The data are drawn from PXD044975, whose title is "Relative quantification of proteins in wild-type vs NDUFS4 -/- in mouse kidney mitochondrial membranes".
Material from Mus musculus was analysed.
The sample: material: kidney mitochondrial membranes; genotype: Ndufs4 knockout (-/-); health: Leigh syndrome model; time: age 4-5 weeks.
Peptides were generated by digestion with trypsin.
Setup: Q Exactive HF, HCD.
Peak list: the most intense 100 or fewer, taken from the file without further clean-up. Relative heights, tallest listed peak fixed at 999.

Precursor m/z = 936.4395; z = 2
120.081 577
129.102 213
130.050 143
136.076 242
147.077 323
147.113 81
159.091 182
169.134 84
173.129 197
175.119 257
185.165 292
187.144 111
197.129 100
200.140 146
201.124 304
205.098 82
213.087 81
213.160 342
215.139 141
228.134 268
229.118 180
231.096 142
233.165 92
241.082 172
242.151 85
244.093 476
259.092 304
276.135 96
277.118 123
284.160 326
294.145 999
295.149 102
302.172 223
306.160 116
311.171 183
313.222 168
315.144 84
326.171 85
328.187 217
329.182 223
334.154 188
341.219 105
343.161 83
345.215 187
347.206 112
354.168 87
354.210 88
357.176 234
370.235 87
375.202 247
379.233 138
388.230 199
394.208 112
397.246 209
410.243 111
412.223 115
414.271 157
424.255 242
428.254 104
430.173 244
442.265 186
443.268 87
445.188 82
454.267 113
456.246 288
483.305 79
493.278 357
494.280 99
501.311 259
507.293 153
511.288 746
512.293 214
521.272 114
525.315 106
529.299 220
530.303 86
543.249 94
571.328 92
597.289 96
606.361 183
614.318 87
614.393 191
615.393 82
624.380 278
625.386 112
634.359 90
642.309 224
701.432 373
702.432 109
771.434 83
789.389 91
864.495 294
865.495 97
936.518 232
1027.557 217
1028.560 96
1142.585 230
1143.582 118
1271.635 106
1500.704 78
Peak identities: [(175.12, "y1"), (388.23, "y3"), (501.31, "y4"), (614.39, "y5"), (701.43, "y6"), (864.50, "y7"), (1027.56, "y8"), (1142.59, "y9"), (1271.64, "y10"), (1500.70, "y12"), (259.09, "b2"), (483.31, "y4-H2O"), (241.08, "b2-H2O"), (354.17, "b3-H2O"), (231.10, "a2"), (136.08, "imm. Y"), (615.39, "y5+i"), (702.43, "y6+i"), (865.50, "y7+i"), (1028.56, "y8+i"), (1143.58, "y9+i")]
What it could be: {"EELDNEDYYSLLNVR": 0.99}
Modifications: none; Matched intensity: 20%; Bonds covered: 11 of 14; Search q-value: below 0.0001; Protein match: DnaJ homolog subfamily C member 11 (Dnajc11, Q5U458); Residues: 8-22; Precursor neutral mass: 1870.864 Da; Specificity: one end was not made by the enzyme; Order not shown by the fragments: D4-N5, N13-V14